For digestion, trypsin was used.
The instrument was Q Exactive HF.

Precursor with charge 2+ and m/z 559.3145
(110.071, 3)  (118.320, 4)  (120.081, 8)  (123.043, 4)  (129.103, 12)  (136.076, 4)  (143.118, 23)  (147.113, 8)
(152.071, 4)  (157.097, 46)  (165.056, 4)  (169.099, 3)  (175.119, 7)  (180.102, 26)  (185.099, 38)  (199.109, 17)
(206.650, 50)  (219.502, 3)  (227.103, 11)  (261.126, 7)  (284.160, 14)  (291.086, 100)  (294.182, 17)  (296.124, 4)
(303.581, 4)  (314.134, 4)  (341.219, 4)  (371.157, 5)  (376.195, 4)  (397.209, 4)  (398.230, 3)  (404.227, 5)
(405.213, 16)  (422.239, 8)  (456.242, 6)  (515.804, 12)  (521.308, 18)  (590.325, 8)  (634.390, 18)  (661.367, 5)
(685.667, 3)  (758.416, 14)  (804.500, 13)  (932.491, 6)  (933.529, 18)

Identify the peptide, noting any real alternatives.
SPEGIIVQFK
Conf.: strong

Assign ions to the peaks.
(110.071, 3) [?]  (118.320, 4) [?]  (120.081, 8) [immonium F]  (123.043, 4) [?]  (129.103, 12) [y1-H2O]  (136.076, 4) [?]  (143.118, 23) [?]  (147.113, 8) [y1]
(152.071, 4) [?]  (157.097, 46) [a2]  (165.056, 4) [?]  (169.099, 3) [?]  (175.119, 7) [?]  (180.102, 26) [?]  (185.099, 38) [?]  (199.109, 17) [?]
(206.650, 50) [?]  (219.502, 3) [?]  (227.103, 11) [?]  (261.126, 7) [?]  (284.160, 14) [?]  (291.086, 100) [?]  (294.182, 17) [y2]  (296.124, 4) [b3-H2O]
(303.581, 4) [?]  (314.134, 4) [b3]  (341.219, 4) [IVQ internal]  (371.157, 5) [b4]  (376.195, 4) [?]  (397.209, 4) [PEGI internal]  (398.230, 3) [?]  (404.227, 5) [y3-H2O]
(405.213, 16) [y3-NH3]  (422.239, 8) [y3]  (456.242, 6) [?]  (515.804, 12) [y9 2+]  (521.308, 18) [y4]  (590.325, 8) [?]  (634.390, 18) [y5]  (661.367, 5) [?]
(685.667, 3) [?]  (758.416, 14) [?]  (804.500, 13) [y7]  (932.491, 6) [?]  (933.529, 18) [y8]